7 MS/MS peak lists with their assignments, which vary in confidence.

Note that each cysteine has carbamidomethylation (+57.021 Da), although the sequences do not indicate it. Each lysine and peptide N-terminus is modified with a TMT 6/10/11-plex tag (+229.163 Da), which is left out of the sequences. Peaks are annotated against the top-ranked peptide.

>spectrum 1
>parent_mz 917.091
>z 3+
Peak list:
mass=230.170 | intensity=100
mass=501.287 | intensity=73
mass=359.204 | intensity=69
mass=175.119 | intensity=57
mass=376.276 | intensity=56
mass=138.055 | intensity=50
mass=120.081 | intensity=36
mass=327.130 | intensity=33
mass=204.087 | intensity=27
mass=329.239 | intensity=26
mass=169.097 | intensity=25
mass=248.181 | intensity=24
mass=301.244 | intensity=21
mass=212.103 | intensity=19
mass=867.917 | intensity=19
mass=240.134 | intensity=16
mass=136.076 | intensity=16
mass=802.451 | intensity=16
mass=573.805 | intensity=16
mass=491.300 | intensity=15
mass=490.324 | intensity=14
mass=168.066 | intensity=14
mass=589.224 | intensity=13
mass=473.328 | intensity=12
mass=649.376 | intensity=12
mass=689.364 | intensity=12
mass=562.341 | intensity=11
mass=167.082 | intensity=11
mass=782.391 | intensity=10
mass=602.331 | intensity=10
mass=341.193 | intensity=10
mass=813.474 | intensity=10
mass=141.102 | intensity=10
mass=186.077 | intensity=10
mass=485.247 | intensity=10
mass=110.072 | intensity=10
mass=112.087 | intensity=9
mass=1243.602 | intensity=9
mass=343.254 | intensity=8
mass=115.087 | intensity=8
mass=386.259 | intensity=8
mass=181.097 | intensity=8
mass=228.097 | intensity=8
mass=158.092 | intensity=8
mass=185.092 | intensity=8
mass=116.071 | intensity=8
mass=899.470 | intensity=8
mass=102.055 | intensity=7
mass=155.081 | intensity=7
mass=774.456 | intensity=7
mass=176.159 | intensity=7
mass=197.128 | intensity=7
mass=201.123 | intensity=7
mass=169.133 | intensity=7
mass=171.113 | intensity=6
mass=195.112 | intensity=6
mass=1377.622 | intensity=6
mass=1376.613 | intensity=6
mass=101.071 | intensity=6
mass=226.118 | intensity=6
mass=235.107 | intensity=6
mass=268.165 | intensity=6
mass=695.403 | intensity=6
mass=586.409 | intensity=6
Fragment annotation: 112.087 (immonium R-NH3), 120.081 (immonium F), 158.092 (y1-NH3), 175.119 (y1), 230.170 (whole tag), 301.244 (a1), 327.130 (int DPN), 329.239 (b1), 341.193 (y3-H2O), 359.204 (y3), 386.259 (b2), 485.247 (y5-H3PO4), 501.287 (b3), 573.805 (y11-H3PO4^2+), 589.224 (int PNDFD), 602.331 (b4), 689.364 (b5), 774.456 (a6), 802.451 (b6), 867.917 (y16-H3PO4^2+), 899.470 (b7-H2O), 1243.602 (b10)
Possible peptides:
* VGDTSLDPNDFDFTVTGRGS[+79.9663]PSR	high, 95%
Modifications: phosphorylation on S20
Cleavages seen: 9 of 22
From protein: Methyl-CpG-binding protein 2 (MECP2, P51608)
Organism: Homo sapiens

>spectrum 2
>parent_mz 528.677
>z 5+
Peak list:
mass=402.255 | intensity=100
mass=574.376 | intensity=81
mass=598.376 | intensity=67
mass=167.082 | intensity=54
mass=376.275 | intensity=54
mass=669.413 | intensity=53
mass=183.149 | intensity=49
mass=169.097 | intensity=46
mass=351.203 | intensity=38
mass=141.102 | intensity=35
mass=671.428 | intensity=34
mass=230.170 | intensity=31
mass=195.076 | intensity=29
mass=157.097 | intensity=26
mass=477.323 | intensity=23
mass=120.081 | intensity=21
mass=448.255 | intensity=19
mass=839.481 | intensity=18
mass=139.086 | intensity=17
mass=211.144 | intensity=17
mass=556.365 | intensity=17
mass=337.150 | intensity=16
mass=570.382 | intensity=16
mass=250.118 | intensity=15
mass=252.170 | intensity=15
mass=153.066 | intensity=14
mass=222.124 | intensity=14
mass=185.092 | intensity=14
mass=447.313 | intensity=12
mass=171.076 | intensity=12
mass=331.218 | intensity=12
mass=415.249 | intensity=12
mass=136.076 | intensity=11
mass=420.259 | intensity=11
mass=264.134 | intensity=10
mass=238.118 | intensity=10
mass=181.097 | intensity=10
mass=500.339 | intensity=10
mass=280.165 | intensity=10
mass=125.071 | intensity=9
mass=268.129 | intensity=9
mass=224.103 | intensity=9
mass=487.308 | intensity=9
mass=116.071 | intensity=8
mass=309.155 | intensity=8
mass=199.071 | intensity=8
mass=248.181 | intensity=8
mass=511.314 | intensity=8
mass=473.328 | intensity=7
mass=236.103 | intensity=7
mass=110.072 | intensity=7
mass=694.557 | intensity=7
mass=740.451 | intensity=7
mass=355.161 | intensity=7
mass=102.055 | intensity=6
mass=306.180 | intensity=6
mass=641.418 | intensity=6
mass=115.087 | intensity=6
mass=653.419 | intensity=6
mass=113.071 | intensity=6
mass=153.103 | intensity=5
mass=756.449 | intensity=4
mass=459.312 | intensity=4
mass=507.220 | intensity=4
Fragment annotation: no assignments
Possible peptides: not identified

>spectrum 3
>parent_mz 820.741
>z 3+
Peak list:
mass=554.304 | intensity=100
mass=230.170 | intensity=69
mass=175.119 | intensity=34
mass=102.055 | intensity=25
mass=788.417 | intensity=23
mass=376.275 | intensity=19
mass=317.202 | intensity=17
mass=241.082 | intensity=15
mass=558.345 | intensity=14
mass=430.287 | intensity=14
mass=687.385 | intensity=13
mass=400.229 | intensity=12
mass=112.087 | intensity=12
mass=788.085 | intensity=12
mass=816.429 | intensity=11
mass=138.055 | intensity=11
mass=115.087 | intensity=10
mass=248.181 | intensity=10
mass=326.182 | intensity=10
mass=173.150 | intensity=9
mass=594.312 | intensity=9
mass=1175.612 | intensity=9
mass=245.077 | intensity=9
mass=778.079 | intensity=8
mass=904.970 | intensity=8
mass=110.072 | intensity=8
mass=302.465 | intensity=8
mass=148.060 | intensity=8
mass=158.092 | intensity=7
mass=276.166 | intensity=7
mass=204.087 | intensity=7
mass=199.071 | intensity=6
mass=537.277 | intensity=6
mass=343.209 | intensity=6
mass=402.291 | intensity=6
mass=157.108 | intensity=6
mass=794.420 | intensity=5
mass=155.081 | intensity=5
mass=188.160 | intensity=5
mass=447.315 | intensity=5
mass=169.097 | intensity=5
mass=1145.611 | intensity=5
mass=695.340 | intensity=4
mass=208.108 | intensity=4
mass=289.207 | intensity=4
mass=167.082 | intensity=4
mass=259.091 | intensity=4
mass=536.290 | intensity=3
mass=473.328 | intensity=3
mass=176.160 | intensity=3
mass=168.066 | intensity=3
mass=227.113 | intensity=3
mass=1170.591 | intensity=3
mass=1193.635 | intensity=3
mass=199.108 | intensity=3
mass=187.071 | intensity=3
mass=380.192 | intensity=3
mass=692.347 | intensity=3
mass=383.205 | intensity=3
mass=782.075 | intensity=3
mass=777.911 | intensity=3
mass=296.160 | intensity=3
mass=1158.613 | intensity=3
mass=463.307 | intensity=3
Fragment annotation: 102.055 (immonium E), 112.087 (immonium R-NH3), 155.081 (int PG), 157.108 (y1-H2O), 158.092 (y1-NH3), 169.097 (int PA), 175.119 (y1), 199.108 (int PT), 230.170 (whole tag), 241.082 (int EE-H2O), 259.091 (int EE), 289.207 (a1), 296.160 (int PPT), 317.202 (b1), 326.182 (y3-NH3), 343.209 (y3), 380.192 (int PGGPA), 383.205 (y4-NH3), 400.229 (y4), 402.291 (a2), 430.287 (b2), 537.277 (y6-NH3), 554.304 (y6), 558.345 (b3), 594.312 (b8^2+), 687.385 (b4), 788.085 (p-H3PO4^3+), 788.417 (p-H3PO4^3+ isotope), 816.429 (b5), 904.970 (b15-H3PO4^2+), 1170.591 (b8-NH3), 1175.612 (y13-H3PO4)
Possible peptides:
* SLQEEQSRPPTAVSS[+79.9663]PGGPAR	high, 90%
* SLQEEQSRPPTAVS[+79.9663]SPGGPAR	very low, 10%
The peaks do not settle the modification site.
Modifications: phosphorylation on S15
Cleavages seen: 10 of 20
From protein: Kanadaptin (SLC4A1AP, Q9BWU0)
Organism: Homo sapiens

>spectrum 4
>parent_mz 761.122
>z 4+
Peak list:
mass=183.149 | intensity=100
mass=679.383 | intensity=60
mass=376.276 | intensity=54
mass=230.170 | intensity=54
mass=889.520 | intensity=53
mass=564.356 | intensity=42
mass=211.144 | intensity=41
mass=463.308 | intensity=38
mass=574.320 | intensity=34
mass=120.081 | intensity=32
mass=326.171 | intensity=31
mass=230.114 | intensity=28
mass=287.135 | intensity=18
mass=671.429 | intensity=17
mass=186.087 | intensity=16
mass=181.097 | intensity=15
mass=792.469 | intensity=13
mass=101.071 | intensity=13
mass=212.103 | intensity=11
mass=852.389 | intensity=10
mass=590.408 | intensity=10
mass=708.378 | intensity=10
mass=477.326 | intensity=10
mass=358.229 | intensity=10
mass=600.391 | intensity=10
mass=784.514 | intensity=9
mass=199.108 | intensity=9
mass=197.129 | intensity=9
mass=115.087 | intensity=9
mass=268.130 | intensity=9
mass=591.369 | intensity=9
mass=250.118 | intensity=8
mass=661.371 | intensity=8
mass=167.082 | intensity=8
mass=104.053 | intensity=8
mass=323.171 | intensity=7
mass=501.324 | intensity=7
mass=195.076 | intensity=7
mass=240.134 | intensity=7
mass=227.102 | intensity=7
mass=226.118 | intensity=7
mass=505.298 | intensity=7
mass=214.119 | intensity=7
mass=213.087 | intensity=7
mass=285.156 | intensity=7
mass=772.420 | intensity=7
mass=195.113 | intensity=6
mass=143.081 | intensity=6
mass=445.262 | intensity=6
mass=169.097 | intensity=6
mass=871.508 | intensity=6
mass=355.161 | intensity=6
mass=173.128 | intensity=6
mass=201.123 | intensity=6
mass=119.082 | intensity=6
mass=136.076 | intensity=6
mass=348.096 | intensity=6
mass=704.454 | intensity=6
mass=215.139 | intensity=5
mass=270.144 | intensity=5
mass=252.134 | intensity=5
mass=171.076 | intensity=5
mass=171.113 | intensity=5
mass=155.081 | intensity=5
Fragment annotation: no assignments
Possible peptides: unidentified

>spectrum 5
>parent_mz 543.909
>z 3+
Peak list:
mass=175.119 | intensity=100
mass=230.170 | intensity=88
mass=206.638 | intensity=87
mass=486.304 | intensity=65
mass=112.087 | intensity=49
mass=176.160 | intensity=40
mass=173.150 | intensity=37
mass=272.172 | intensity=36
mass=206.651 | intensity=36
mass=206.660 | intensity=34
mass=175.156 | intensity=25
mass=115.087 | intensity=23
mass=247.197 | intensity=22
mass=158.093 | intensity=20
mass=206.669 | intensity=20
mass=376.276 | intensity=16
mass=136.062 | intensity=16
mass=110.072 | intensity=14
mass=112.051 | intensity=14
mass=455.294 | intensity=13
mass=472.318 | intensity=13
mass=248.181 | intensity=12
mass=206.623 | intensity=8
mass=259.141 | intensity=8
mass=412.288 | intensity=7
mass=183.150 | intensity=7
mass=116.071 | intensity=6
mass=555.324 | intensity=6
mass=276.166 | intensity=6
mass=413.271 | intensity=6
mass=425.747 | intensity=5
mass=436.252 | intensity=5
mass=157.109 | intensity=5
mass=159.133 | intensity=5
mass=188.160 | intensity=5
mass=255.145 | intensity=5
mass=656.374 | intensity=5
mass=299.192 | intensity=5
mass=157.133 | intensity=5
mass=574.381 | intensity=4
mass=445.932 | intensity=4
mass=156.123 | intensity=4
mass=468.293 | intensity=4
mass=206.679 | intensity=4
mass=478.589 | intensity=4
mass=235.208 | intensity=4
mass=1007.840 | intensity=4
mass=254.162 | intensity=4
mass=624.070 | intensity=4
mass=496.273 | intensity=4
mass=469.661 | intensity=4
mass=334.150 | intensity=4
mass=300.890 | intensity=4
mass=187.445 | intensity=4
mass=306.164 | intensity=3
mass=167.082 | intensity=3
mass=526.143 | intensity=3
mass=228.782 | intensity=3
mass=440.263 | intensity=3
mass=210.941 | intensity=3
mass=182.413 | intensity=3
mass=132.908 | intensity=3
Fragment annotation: 112.087 (immonium R-NH3), 157.109 (y1-H2O), 158.093 (y1-NH3), 175.119 (y1), 230.170 (whole tag), 259.141 (y2-NH3), 276.166 (y2), 455.294 (b2-H3PO4), 468.293 (y4-H2O), 486.304 (y4), 555.324 (y5-H3PO4), 656.374 (y6-H3PO4)
Possible peptides:
* S[+79.9663]RS[+79.9663]RTS[+79.9663]PITR	high, 90%
* S[+79.9663]RSRT[+79.9663]S[+79.9663]PITR	very low, 5%
The peaks do not settle the modification site.
Modifications: phosphorylation on S1, phosphorylation on S3 and phosphorylation on S6
Cleavages seen: 3 of 9
From protein: Serine/arginine repetitive matrix protein 2 (SRRM2, Q9UQ35)
Organism: Homo sapiens

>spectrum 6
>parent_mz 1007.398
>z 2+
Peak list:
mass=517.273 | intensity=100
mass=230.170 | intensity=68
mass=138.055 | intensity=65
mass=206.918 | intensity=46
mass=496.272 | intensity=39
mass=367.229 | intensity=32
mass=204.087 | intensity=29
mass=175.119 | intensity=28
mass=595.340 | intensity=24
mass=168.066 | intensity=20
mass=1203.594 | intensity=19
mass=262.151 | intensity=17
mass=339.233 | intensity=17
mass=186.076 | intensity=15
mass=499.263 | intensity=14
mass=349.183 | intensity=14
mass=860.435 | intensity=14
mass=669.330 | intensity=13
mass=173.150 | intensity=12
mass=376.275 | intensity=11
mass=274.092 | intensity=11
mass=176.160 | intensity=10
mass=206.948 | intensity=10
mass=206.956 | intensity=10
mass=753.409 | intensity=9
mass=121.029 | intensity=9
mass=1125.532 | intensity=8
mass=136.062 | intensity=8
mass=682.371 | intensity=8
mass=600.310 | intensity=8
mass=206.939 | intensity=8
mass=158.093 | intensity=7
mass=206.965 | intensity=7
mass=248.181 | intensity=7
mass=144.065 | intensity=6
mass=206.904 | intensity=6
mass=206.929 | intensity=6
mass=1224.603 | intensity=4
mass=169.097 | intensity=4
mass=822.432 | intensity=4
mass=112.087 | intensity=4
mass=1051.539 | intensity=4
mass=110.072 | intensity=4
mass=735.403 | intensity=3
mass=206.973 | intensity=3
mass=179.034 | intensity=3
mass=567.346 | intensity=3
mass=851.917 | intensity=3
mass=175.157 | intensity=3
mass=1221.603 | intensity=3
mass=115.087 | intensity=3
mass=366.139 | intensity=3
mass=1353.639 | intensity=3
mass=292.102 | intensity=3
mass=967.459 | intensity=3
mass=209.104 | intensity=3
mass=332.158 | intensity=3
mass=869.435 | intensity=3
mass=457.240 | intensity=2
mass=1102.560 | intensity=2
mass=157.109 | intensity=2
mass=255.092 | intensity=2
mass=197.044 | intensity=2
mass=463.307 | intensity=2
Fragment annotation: 110.072 (immonium H), 112.087 (immonium R-NH3), 157.109 (y1-H2O), 158.093 (y1-NH3), 169.097 (int PA), 175.119 (y1), 230.170 (whole tag), 262.151 (y2), 332.158 (y3-NH3), 339.233 (a1), 349.183 (y3), 367.229 (b1), 496.272 (b2), 499.263 (y5-H2O), 517.273 (y5), 567.346 (a3), 595.340 (b3), 600.310 (y6-H3PO4), 682.371 (b4), 735.403 (b5-H2O), 753.409 (b5), 822.432 (b6-H3PO4), 1051.539 (b8-H3PO4)
Possible peptides:
* HEVSAS[+79.9663]TQS[+79.9663]T[+79.9663]PASSR	moderate, 70%
* HEVSAST[+79.9663]QS[+79.9663]T[+79.9663]PASSR	very low, 20%
* HEVSAS[+79.9663]T[+79.9663]QST[+79.9663]PASSR	very low, 5%
The peaks do not settle the modification site.
From protein: Spectrin beta chain, non-erythrocytic 1 (SPTBN1, Q01082)
Organism: Homo sapiens

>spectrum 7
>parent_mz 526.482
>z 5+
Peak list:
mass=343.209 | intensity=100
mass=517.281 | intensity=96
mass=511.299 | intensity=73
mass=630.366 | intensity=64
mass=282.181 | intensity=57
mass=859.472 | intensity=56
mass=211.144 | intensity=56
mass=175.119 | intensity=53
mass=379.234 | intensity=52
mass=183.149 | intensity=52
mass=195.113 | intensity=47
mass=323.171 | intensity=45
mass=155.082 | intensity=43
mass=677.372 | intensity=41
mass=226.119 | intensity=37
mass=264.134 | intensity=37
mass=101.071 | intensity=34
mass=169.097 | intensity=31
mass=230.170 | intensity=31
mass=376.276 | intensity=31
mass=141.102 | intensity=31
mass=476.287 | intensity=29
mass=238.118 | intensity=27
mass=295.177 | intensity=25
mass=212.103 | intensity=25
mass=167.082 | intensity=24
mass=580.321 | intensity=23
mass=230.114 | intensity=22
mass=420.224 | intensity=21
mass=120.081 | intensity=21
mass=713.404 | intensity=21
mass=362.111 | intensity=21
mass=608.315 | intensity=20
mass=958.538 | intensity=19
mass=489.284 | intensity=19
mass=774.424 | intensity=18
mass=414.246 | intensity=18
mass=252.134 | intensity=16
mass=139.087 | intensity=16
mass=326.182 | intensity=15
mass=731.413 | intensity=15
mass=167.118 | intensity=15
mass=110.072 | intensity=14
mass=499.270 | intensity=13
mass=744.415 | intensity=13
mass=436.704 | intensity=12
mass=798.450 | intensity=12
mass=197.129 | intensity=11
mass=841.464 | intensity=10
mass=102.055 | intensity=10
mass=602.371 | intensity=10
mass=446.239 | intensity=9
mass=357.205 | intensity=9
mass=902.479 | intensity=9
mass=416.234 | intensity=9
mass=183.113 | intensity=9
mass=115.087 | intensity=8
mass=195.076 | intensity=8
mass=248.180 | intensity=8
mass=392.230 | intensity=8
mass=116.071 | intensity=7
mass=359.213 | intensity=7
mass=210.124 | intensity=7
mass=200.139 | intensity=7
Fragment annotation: 101.071 (immonium Q), 102.055 (immonium E), 141.102 (int AP-CO), 155.082 (int PG), 167.118 (int PP-CO), 169.097 (int AP), 175.119 (y1), 183.149 (int PL-CO), 195.113 (int PP), 197.129 (int VP), 211.144 (int PL), 212.103 (int TQ-H2O), 226.119 (int PGA), 230.114 (int TQ), 230.170 (whole tag), 252.134 (int PPG), 282.181 (int PLA), 323.171 (int PPGA), 326.182 (y3-NH3), 343.209 (y3), 359.213 (b1), 362.111 (int PPS[+79.9663]), 379.234 (int PLAP), 414.246 (y4), 416.234 (b2), 420.224 (int PPPGA), 436.704 (y8^2+), 446.239 (int PPPPG), 476.287 (int PLAPP), 489.284 (a3), 499.270 (b3-H2O), 511.299 (y5), 517.281 (b3), 580.321 (y6-H3PO4), 602.371 (a4), 630.366 (b4), 677.372 (y7-H3PO4), 713.404 (b5-H2O), 731.413 (b5), 774.424 (y8-H3PO4), 841.464 (b6-H2O), 859.472 (b6), 902.479 (y10-H3PO4), 958.538 (b7)
Possible peptides:
* EGTLTQVPLAPPPPGAPPS[+79.9663]PAPAR with an M+1 precursor	very high, 99%
Modifications: phosphorylation on S19
Cleavages seen: 12 of 23
From protein: Protein PRRC2A (PRRC2A, P48634)
Organism: Homo sapiens

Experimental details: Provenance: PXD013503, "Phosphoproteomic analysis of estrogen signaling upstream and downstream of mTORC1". The sample comes from Homo sapiens. Measured on Q Exactive.